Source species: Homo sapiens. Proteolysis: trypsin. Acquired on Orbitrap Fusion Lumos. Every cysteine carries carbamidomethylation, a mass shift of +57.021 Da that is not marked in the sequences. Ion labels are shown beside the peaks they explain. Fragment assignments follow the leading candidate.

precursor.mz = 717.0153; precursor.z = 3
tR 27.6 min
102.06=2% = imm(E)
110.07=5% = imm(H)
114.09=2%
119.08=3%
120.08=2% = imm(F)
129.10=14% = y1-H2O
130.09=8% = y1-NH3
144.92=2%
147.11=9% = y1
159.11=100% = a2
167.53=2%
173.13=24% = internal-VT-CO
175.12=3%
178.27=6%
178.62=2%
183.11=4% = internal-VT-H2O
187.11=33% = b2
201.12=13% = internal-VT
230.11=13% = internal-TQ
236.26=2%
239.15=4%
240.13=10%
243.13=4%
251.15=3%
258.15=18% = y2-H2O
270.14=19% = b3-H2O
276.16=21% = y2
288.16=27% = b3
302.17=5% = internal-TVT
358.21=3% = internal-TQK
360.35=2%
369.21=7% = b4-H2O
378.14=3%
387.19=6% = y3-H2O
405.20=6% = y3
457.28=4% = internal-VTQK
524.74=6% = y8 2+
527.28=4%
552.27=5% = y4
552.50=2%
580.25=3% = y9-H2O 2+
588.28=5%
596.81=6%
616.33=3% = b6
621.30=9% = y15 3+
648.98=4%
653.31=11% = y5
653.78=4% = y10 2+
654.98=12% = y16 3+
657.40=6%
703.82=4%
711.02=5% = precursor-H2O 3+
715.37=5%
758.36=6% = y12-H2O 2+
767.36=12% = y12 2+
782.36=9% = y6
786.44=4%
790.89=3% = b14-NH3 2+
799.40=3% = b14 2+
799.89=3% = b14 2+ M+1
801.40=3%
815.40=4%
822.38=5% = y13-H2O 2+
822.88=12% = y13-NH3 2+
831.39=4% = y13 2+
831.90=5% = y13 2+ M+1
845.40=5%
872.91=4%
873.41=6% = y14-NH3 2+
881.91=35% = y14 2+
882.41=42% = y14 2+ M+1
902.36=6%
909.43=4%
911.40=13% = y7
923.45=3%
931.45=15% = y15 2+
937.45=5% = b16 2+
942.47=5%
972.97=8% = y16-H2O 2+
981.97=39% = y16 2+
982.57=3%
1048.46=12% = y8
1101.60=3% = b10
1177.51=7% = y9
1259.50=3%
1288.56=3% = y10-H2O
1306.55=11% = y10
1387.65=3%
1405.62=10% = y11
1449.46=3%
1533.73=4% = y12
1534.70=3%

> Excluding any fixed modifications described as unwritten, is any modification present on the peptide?
Modifications to report: none.

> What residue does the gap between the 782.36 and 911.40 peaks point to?
Delta = 129.04; match: glutamate (E) (residue mass 129.04).

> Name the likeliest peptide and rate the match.
  SVTVTQKVEEHEETFEEK, 0.99